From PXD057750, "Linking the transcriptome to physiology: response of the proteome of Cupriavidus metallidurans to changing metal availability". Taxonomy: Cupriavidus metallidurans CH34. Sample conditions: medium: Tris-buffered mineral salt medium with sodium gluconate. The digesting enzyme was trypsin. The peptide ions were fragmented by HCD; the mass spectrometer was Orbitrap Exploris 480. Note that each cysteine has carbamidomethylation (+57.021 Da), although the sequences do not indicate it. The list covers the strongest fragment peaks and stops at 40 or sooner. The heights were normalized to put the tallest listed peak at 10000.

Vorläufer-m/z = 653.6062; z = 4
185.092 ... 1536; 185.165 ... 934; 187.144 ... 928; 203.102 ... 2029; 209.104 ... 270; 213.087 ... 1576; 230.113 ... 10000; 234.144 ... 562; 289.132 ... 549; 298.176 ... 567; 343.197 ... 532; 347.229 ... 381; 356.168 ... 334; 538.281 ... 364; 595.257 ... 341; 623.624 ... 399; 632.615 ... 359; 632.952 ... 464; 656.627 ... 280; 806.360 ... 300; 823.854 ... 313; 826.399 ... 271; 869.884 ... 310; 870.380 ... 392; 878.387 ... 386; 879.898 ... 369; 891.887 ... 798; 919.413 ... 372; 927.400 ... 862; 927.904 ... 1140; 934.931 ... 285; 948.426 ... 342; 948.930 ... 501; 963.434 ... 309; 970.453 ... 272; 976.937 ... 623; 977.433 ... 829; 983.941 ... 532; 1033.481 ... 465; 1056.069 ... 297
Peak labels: {"a2": 185.165, "y2": 234.144, "y3": 347.229, "y19++": 1056.069}
Top candidate: VLCKPGSIKPHTHFTGEVYILSK
Estimated probability: 55%
Observed mass: 2610.396 Da